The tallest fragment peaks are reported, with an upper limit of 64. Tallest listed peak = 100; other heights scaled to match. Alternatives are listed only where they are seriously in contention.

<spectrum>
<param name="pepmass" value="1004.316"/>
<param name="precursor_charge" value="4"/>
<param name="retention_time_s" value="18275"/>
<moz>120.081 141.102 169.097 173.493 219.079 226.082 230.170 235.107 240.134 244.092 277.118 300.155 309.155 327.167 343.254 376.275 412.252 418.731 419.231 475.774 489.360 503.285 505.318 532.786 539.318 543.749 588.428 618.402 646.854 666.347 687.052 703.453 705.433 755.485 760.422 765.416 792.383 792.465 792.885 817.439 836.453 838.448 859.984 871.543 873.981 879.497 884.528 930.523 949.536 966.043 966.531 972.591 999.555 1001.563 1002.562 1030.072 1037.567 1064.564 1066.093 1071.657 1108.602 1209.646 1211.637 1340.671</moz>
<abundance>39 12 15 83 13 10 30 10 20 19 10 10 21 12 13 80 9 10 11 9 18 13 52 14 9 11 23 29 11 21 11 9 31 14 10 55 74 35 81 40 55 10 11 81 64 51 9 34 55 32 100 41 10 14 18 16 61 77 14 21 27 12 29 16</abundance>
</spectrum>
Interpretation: (tmt)-LLLADEN(deam)GHVGGLNLLAAGAM(ox)AGVPAASLVTPADVIK(tmt) (prob. 80%) / (tmt)-LLLADEN(deam)GHVGGLNLLAAGAMAGVP(ox)AASLVTPADVIK(tmt) (prob. 15%)
The doubt is over which residue is modified.
Organism: Sus scrofa | Measured neutral mass: 4013.235 Da
Ion assignments (top candidate):
  376.28 y1+ +K(tmt)
  489.36 y2+ +I
  588.43 y3+ +V
  703.45 y4+ +D
  871.54 y6+ +PA
  972.59 y7+ +T
  1071.66 y8+ +V
  343.25 b1+ +(tmt)-L
  755.49 b5+
  884.53 b6+ +E
  999.56 b7+ +N(deam)
  646.85 b10++ +GHV
  760.42 b13++ +GGL
  817.44 b14++ +N
  873.98 b15++ +L
  930.52 b16++ +L
  966.04 b17++ +A
  1001.56 b18++ +A
  1030.07 b19++ +G
  240.13 internal-PAA
  300.16 internal-LAD
  327.17 internal-PAAS
  412.25 internal-NLLA
  539.32 internal-PAASLV
  230.17 cleaved tag

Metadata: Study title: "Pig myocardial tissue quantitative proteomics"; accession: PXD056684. Taxonomy: Sus scrofa domesticus. Experimental condition: strain: Large White; material: myocardial tissue. Protease: trypsin. For these measurements the instrument was Orbitrap Fusion and fragmentation was done by HCD.